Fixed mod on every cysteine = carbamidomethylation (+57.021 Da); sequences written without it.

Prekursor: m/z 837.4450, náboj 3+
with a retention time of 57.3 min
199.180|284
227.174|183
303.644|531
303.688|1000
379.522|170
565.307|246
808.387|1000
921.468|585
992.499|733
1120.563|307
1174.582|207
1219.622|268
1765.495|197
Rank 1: ILLTGYSEIDSVVQAINEGGIYR
Match probability: 0.90
PTMs: none
Monoisotopic mass: 2509.3064 Da
Error: +2.7 ppm
Explained intensity: 67%
Bonds covered: 7 of 22
Order taken from the database: L3-V12, N17-E18, G19-R23
Assignments:
- a2, 199.180
- b2, 227.174
- y5, 565.307
- y7, 808.387
- y8, 921.468
- y9, 992.499
- y10, 1120.563
- b11-H2O, 1174.582
- y11, 1219.622

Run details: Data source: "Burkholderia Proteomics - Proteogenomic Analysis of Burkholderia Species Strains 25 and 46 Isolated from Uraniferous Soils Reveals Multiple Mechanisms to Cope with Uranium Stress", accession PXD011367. Organism(s): Burkholderia sp. H5.7(2011). Experimental condition: strain: SRS-46; genome: SAMN08567954; material: cells; treatment: uranyl nitrate; dose: 1000 µM uranium; time: 1 day; medium: 4 M medium with 0.04% yeast extract. Proteins were subjected to digestion with trypsin. What were the spectra measured on? Q Exactive.